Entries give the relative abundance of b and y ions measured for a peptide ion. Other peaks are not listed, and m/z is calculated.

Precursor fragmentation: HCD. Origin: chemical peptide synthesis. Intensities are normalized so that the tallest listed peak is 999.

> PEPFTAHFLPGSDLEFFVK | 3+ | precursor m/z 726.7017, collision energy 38
147.11	342 <y1>
197.13	115 <y3^2>
227.10	999 <b2>
246.18	239 <y2>
324.16	51 <b3>
390.69	481 <b7^2>
393.25	242 <y3>
464.22	133 <b8^2>
471.22	70 <b4>
540.32	309 <y4>
569.79	201 <y10^2>
572.27	63 <b5>
643.31	246 <b6>
669.36	116 <y5>
698.83	46 <b13^2>
780.37	229 <b7>
782.44	156 <y6>
897.47	62 <y7>
927.44	82 <b8>
976.50	45 <y17^2>
984.50	90 <y8>
1040.52	58 <b9>
1041.53	226 <y9>
1138.58	620 <y10>
1251.66	124 <y11>
1398.73	67 <y12>

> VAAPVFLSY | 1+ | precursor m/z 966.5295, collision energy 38
171.11	999 <b2>
182.08	263 <y1>
242.15	682 <b3>
269.11	809 <y2>
339.20	995 <b4>
382.20	57 <y3>
438.27	257 <b5>
529.27	23 <y4>
585.34	86 <b6>
725.39	25 <y6>

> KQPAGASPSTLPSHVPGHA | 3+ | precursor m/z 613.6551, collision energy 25
227.11	19 <y2>
257.16	124 <b2>
309.16	17 <y6^2>
381.19	202 <y4>
401.20	214 <y8^2>
457.75	32 <y9^2>
463.24	20 <b10^2>
480.26	32 <y5>
508.27	13 <y10^2>
519.78	18 <b11^2>
553.31	16 <b6>
600.31	82 <y12^2>
611.82	8 <b13^2>
617.32	17 <y6>
640.34	35 <b7>
643.83	67 <y13^2>
680.35	17 <b14^2>
704.35	21 <y7>
707.86	54 <y15^2>
729.89	41 <b15^2>
743.38	28 <y16^2>
791.90	999 <y17^2>
801.40	263 <y8>
806.93	37 <b17^2>
824.43	14 <b9>
855.93	25 <y18^2>
914.48	15 <y9>
925.47	62 <b10>
1015.53	11 <y10>
1038.56	65 <b11>
1199.62	37 <y12>
1286.65	9 <y13>

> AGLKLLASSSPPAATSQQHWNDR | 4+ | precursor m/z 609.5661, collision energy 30
129.07	26 <b2>
175.12	80 <y1>
334.23	27 <b7^2>
364.17	39 <y5^2>
377.74	47 <b8^2>
404.19	45 <y3>
470.89	174 <y12^3>
483.33	40 <b5>
503.24	999 <y13^3>
535.74	42 <y8^2>
561.26	38 <y15^3>
586.27	48 <y9^2>
590.27	97 <y4>
590.27	97 <y16^3>
596.41	83 <b6>
621.78	140 <y10^2>
657.30	169 <y11^2>
667.45	153 <b7>
705.83	949 <y12^2>
727.33	111 <y5>
754.36	605 <y13^2>
754.48	48 <b8>
797.87	37 <y14^2>
841.51	38 <b9>
855.39	46 <y6>
928.55	109 <b10>
983.44	41 <y7>
1070.48	38 <y8>

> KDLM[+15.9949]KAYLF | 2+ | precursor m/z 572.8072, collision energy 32
166.09	999 <y1>
244.13	304 <b2>
279.17	889 <y2>
352.19	91 <b6^2>
357.21	208 <b3>
433.73	334 <b7^2>
442.23	71 <y3>
490.27	475 <b8^2>
504.25	290 <b4>
632.34	405 <b5>
641.37	231 <y5>
703.38	484 <b6>
788.40	104 <y6>
866.44	842 <b7>
901.49	221 <y7>
979.53	312 <b8>
1016.51	269 <y8>

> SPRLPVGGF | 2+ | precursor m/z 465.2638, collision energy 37
166.09	999 <y1>
185.09	13 <b2>
223.11	286 <y2>
227.64	29 <b4^2>
276.17	68 <b5^2>
280.13	44 <y3>
341.19	197 <b3>
379.20	7 <y4>
454.28	308 <b4>
476.25	30 <y5>
551.33	58 <b5>
589.33	7 <y6>
650.40	252 <b6>
707.42	210 <b7>
745.44	31 <y7>
764.44	255 <b8>
842.49	17 <y8>

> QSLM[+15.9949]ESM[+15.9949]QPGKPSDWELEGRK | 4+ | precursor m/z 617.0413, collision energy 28
147.11	105 <y1>
216.10	250 <b2>
301.68	249 <y5^2>
329.18	72 <b3>
360.24	263 <y3>
459.25	295 <y7^2>
489.28	452 <y4>
500.26	235 <y13^3>
591.96	194 <y15^3>
602.36	674 <y5>
608.80	766 <y10^2>
620.97	539 <y16^3>
663.98	755 <y17^3>
672.85	70 <y11^2>
701.36	160 <y12^2>
712.99	578 <y18^3>
749.89	999 <y13^2>
750.69	432 <y19^3>
779.70	89 <y20^3>
813.92	106 <y14^2>
1216.60	74 <y10>

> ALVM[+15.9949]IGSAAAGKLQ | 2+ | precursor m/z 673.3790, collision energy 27
147.08	325 <y1>
185.13	597 <b2>
260.16	138 <y2>
284.20	496 <b3>
388.26	80 <y3>
431.23	896 <b4>
445.28	292 <y4>
458.27	15 <y10^2>
516.31	460 <y5>
531.78	138 <y11^2>
543.80	109 <b12^2>
544.32	409 <b5>
581.32	262 <y12^2>
587.35	272 <y6>
600.34	142 <b13^2>
601.34	102 <b6>
637.86	25 <y13^2>
658.39	170 <y7>
688.37	67 <b7>
745.42	201 <y8>
759.41	89 <b8>
802.44	999 <y9>
830.44	120 <b9>
901.48	110 <b10>
915.53	485 <y10>
958.50	62 <b11>
1062.56	345 <y11>
1086.60	64 <b12>
1161.63	96 <y12>
1199.68	83 <b13>